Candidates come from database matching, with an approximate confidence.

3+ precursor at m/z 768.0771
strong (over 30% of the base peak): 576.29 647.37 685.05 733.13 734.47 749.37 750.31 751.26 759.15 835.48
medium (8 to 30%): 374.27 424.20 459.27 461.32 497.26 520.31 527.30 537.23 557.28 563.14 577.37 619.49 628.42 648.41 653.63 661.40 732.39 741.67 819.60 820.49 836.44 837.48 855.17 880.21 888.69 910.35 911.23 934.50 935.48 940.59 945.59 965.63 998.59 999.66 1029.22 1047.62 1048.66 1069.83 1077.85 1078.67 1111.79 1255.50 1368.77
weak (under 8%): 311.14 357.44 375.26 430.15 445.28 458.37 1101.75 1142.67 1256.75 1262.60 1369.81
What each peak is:
734.47,y7 or b14++
835.48,y8
647.37,y6
576.29,y5
685.05,b13++
934.50,y9
819.60,b16-H2O++
855.17,b17-H2O++
619.49,b12-H2O++
1047.62,y10
836.44,y8 isotope
628.42,b12++
648.41,y6 isotope
935.48,y9 isotope
888.69,y17++
461.32,y4
1048.66,y10 isotope
577.37,y5 isotope
1029.22,y20-H2O++
1368.77,b13
527.30,b5
374.27,y3
1069.83,b21-H2O++
1369.81,b13 isotope
Putative peptide: NLGEIN(deam)TALNTLLVTSADSNLK, probability 0.50 or NLGEINTALN(deam)TLLVTSADSNLK, probability 0.30
Neutral mass: 2301.209 Da

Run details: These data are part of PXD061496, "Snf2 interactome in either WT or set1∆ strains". The sample was prepared from Saccharomyces cerevisiae. The sample: material: Snf2-GFP affinity purification; extract: GFP nanobody pull-down, in-gel trypsin digest. Enzyme used for proteolysis: trypsin. Spectra from Orbitrap Fusion. Fragment masses are of low resolution, good to about 0.5 m/z.